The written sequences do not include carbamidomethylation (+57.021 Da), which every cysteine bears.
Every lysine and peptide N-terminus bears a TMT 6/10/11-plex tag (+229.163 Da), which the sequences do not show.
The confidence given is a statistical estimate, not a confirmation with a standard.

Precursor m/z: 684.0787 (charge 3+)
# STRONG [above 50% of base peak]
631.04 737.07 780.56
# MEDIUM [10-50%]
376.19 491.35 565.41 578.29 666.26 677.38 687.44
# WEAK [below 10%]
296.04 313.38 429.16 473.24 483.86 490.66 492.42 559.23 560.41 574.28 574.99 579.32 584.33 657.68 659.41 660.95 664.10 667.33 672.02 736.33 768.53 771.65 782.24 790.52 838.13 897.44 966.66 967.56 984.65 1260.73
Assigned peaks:
* 376.19 = y1
* 491.35 = y2
* 578.29 = y3
* 677.38 = y4
* 790.52 = y5
* 584.33 = b3
* 768.53 = b5
* 897.44 = b6
* 984.65 = b7
* 574.28 = b8^2
* 1260.73 = b9
* 631.04 = b9^2
* 687.44 = b10^2
* 737.07 = b11^2
* 780.56 = b12^2
* 838.13 = b13^2
* 473.24 = y2-H2O
* 560.41 = y3-H2O
* 659.41 = y4-H2O
* 483.86 = b7-H2O^2
* 565.41 = b8-H2O^2
* 771.65 = b12-H2O^2
* 492.42 = y2 M+1
* 579.32 = y3 M+1
Peptide: ILQIAESYLIVSDK
Probability correct: 0.99
Mods: only the fixed ones; Error: +0.7 ppm; Intensity explained: 89%; Bonds covered: 10 of 13; Protein: Tubulin-specific chaperone D (TBCD, Q9BTW9); Protein positions: 189-202

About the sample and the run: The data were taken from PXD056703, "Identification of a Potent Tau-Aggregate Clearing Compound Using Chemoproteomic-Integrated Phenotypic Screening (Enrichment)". Organism of origin: Homo sapiens. Sample conditions: strain: SH-SY5Y; material: cell lysate; extract: streptavidin enrichment of probe-labelled proteins. The peptides result from digestion with trypsin. The peptide ions were fragmented by CID; the mass spectrometer was Orbitrap Fusion Lumos. Fragment masses are of low resolution, good to about 0.5 m/z.